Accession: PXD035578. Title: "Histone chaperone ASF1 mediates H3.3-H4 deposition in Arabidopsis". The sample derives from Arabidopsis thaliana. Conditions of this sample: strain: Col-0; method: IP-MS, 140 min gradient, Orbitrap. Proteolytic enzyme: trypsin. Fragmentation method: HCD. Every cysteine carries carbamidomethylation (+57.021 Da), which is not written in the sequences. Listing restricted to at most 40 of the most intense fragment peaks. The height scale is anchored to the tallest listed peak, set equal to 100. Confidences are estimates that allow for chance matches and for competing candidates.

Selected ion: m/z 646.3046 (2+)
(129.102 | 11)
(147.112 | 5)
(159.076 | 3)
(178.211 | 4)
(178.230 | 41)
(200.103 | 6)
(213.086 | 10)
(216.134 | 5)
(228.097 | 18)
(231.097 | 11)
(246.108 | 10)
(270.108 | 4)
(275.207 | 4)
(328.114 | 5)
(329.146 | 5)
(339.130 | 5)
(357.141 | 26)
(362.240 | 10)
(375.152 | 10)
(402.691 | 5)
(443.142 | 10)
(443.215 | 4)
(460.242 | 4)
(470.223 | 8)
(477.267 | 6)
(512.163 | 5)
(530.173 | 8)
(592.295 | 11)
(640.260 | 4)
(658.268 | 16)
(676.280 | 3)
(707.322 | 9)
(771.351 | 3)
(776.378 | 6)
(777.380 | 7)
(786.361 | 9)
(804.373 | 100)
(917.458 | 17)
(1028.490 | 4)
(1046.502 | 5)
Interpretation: SGTELPDDDSKK (high)
Modified residues: none; Elemental formula: C52H86N14O24; Theoretical neutral mass: 1290.5939 Da; Error: +0.5 ppm; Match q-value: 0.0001; Measured neutral mass: 1290.595 Da; Residues whose order the peaks leave open: S1-T3
Explained peaks:
(129.102 | 11) "y1-H2O"
(147.112 | 5) "y1"
(159.076 | 3) "int. GT"
(178.211 | 4) "?"
(178.230 | 41) "?"
(200.103 | 6) "?"
(213.086 | 10) "int. PD"
(216.134 | 5) "int. SK"
(228.097 | 18) "b3-H2O"
(231.097 | 11) "int. TE"
(246.108 | 10) "b3"
(270.108 | 4) "?"
(275.207 | 4) "y2"
(328.114 | 5) "int. PDD"
(329.146 | 5) "?"
(339.130 | 5) "?"
(357.141 | 26) "b4-H2O"
(362.240 | 10) "y3"
(375.152 | 10) "b4"
(402.691 | 5) "y7 2+"
(443.142 | 10) "int. PDDD"
(443.215 | 4) "?"
(460.242 | 4) "y4-NH3"
(470.223 | 8) "b5-H2O"
(477.267 | 6) "y4"
(512.163 | 5) "?"
(530.173 | 8) "int. PDDDS"
(592.295 | 11) "y5"
(640.260 | 4) "?"
(658.268 | 16) "int. PDDDSK"
(676.280 | 3) "?"
(707.322 | 9) "y6"
(771.351 | 3) "?"
(776.378 | 6) "?"
(777.380 | 7) "?"
(786.361 | 9) "y7-H2O"
(804.373 | 100) "y7"
(917.458 | 17) "y8"
(1028.490 | 4) "y9-H2O"
(1046.502 | 5) "y9"